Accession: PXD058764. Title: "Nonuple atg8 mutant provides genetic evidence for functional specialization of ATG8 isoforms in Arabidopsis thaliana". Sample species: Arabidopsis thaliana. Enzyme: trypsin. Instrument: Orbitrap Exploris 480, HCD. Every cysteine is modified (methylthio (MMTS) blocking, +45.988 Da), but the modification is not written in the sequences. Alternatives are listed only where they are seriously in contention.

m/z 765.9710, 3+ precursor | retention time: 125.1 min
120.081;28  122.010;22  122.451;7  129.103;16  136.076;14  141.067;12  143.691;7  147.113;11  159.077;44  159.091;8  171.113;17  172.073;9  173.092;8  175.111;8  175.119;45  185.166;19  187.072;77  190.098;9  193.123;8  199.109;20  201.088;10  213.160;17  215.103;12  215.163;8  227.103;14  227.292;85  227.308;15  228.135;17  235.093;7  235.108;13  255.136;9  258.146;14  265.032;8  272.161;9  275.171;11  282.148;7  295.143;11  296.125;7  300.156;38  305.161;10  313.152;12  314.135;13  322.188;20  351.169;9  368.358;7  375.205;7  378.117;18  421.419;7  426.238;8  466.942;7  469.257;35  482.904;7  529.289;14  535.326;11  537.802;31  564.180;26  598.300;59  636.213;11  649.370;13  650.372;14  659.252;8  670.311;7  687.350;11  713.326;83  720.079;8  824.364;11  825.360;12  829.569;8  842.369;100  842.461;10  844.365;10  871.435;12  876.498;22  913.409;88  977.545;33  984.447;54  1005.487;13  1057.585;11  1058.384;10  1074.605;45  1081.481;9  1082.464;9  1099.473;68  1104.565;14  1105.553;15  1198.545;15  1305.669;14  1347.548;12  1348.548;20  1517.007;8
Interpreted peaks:
  175.119 y1 +R
  322.188 y2 +F
  469.257 y3 +F
  598.300 y4 +E
  713.326 y5 +D
  842.369 y6 +E
  913.409 y7 +A
  984.447 y8 +A
  1099.473 y9 +D
  1198.545 y10 +V
  1347.548 y11 +C
  187.072 b2 +GE
  300.156 b3 +I
  564.180 b5 +CD
  305.161 y2-NH3
  824.364 y6-H2O
  282.148 b3-H2O
  659.252 b6-H2O
  159.077 a2
  272.161 a3
  172.073 internal NG
  173.092 internal AE-CO
  201.088 internal AE
  215.103 internal VD
  228.135 internal IN
  265.032 internal CD
  295.143 internal FF
  378.117 internal ICD
  120.081 Imm-F
  825.360 y6-H2O iso1
Suggested sequence: GEICDINGTCVDAAEDEFFR
Confidence: high, 99%
Other candidates: none
Share of listed intensity explained: 53%
Cleavages seen: 14 of 19
Precursor neutral mass: 2294.891 Da
Order not fixed by the main ion series: G1-E2, C4-D5, I6-T9